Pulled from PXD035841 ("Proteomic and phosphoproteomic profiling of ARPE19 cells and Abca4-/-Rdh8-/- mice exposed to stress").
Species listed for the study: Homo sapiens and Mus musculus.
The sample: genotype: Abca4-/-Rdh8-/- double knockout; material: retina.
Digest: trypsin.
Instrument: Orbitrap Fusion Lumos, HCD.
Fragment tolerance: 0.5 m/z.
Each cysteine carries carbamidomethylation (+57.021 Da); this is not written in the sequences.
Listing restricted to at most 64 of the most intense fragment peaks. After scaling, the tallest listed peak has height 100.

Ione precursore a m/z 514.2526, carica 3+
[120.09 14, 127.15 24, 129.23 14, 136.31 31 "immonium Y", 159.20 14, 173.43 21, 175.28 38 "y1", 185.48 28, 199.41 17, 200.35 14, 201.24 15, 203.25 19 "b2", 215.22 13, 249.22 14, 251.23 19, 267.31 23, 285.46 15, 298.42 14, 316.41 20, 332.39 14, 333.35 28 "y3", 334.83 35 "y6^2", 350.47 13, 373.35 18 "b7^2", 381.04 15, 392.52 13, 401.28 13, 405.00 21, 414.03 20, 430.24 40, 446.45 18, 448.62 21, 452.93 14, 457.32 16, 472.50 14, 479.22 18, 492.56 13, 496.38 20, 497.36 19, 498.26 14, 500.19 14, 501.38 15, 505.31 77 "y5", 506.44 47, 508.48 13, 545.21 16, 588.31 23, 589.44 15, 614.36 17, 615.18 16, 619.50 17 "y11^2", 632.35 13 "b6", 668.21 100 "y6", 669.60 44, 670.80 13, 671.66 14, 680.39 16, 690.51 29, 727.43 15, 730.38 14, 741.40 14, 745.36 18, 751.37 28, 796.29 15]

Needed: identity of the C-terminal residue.
R = arginine.

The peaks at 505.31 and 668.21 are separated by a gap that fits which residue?
The residue matching the gap of 162.90 is tyrosine (Y), residue mass 163.06.

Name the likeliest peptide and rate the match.
AMTTLNIQYGDSAR 0.99

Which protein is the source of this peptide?
Guanine nucleotide-binding protein G(t) subunit alpha-1 (GNAT1, P11488, Homo sapiens), residues 83 to 96; the same sequence is also encoded elsewhere (other genes: 1).

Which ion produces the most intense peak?
The ion y6 accounts for m/z 668.21: the last 6 residues (YGDSAR), charge 1+.

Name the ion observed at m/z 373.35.
The signal at m/z 373.35 corresponds to b7^2, namely the first 7 residues (AMTTLNI), charge 2+.